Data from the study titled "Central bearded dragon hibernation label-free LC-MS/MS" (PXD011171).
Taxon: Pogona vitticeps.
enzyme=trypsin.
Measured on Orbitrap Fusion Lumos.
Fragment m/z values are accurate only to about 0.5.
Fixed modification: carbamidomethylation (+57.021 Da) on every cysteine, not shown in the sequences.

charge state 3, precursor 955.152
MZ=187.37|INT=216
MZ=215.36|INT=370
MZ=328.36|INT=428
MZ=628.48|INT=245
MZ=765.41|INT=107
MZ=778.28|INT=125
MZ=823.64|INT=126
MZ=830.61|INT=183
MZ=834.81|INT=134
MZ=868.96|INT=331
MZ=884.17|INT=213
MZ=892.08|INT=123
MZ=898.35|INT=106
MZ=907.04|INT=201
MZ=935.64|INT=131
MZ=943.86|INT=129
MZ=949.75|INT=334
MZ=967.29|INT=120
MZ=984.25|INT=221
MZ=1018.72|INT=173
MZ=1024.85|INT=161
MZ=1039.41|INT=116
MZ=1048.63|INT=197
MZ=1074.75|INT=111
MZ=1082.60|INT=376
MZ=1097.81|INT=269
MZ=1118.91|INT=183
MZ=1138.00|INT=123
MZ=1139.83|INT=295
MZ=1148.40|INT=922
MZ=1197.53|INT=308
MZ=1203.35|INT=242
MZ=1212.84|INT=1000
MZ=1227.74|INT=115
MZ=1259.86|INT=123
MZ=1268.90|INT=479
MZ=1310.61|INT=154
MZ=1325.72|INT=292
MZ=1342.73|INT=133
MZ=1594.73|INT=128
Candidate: TLLIKTVETRDGQVINETSHHDDLE
Estimated probability: 90%
PTMs: none
Formula: C121H199N35O45
Theoretical neutral mass: 2862.4359 Da
Bonds covered: 9 of 24
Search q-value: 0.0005
Taxon: Pogona vitticeps
Neutral mass: 2862.434 Da
Fragment annotation:
628.48	y5
765.41	y6
1082.60	y9
1097.81	y19^2+
1148.40	y20^2+
1268.90	y22^2+
884.17	y23^3+
215.36	b2
328.36	b3
778.28	b14^2+
834.81	b15^2+
1118.91	b20^2+
935.64	y8-18
1203.35	y21-18^2+
1259.86	y22-18^2+
1138.00	b10-18
187.37	a2